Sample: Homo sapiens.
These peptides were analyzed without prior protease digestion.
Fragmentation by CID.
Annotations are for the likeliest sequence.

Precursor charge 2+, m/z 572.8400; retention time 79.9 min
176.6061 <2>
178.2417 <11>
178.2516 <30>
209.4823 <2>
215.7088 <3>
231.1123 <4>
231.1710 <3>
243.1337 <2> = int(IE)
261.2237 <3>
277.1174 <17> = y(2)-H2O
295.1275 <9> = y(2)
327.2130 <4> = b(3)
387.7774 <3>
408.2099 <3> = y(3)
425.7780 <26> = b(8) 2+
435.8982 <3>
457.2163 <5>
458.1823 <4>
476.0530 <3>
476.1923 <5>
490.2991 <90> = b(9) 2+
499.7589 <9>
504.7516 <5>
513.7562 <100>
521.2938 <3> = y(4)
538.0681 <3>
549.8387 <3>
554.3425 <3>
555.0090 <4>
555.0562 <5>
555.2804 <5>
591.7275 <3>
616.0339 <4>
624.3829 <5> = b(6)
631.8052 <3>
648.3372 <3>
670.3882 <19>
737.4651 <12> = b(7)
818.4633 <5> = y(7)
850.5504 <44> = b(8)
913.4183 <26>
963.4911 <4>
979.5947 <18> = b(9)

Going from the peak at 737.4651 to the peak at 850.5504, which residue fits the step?
The gap amounts to 113.0853; the matching residue is leucine or isoleucine (L/I) at residue mass 113.0841.

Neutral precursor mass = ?
Evaluating 2 × (m/z − 1.00728) gives 1143.665 Da.

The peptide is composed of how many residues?
It contains 10 residues.

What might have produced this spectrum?
RVAPSILIEF
Assignment confidence: very strong
Other possibilities: none

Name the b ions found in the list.
b3, b6, b7, b8 and b9.